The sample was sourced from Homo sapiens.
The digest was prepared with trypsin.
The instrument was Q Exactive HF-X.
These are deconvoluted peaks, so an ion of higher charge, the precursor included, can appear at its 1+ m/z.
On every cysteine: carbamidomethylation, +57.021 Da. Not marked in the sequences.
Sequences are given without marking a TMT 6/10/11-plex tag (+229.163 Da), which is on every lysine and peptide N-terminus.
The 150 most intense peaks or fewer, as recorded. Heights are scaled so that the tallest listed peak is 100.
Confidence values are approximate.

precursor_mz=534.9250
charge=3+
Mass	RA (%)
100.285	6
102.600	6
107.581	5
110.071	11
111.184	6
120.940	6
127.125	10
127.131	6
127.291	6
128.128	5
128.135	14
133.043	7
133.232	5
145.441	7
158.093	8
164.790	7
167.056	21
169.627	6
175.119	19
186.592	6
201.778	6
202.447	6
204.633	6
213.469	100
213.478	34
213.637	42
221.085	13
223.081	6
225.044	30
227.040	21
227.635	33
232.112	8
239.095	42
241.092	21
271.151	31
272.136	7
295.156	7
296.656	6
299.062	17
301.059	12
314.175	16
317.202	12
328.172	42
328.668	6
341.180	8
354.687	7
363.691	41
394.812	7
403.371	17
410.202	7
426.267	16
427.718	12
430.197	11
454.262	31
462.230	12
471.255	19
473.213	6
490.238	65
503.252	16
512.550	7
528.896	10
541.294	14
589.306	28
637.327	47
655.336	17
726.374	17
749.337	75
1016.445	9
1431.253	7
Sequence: SHSNAQCVSNNR
Conf.: 0.99
Mass error: +0.0 ppm; Matched intensity: 50%; Bond coverage: 9 of 11; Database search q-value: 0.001; Source protein: Pericentriolar material 1 protein (PCM1, Q15154); Residues: 562-573; Neutral mass: 1601.753 Da; Termini: one end was not made by the enzyme
Ions assigned: [(110.07, "imm. H"), (127.13, "reporter ion"), (127.13, "reporter ion"), (128.13, "reporter ion"), (128.14, "reporter ion"), (133.04, "imm. C(cam)"), (158.09, "y1-NH3"), (175.12, "y1"), (227.64, "b2(2+)"), (271.15, "b3(2+)"), (272.14, "y2-NH3"), (295.16, "y5(2+)"), (317.20, "b1"), (328.17, "b4(2+)"), (354.69, "b5-H2O(2+)"), (363.69, "b5(2+)"), (426.27, "a2"), (427.72, "b6(2+)"), (430.20, "y7-H2O(2+)"), (454.26, "b2"), (473.21, "y4-NH3"), (490.24, "y4"), (541.29, "b3"), (589.31, "y5"), (637.33, "b4-H2O"), (655.34, "b4"), (726.37, "b5"), (749.34, "y6")]